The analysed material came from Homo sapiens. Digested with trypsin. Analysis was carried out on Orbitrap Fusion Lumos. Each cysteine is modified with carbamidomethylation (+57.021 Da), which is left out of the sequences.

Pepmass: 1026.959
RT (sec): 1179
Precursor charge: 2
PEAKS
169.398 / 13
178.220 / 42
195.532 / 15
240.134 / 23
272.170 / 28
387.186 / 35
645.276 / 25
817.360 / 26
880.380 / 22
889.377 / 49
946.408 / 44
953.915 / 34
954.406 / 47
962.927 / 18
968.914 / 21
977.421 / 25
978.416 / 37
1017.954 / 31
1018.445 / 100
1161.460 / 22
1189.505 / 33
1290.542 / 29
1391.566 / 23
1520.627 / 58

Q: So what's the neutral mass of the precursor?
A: 2051.903 Da; that is (m/z − 1.00728) times 2.

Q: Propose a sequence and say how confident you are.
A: RMQNDTAENETTEKEEK - 99%

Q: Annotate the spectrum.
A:
m/z 645.276: b5
m/z 817.360: b7
m/z 946.408: b8
m/z 1189.505: b10
m/z 1290.542: b11
m/z 1391.566: b12
m/z 1520.627: b13
m/z 889.377: b15^2+
m/z 953.915: b16^2+
m/z 387.186: y3-H2O
m/z 880.380: b15-H2O^2+
m/z 1017.954: p-H2O^2+
m/z 1018.445: p-NH3^2+

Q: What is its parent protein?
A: Caldesmon (CALD1, Q05682), residues 136 to 152.

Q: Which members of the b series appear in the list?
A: b5, b7, b8, b10, b11, b12, b13, b15 and b16.

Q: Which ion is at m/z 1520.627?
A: Peak m/z 1520.627 -> b13: the first 13 residues (RMQNDTAENETTE), charge 1+.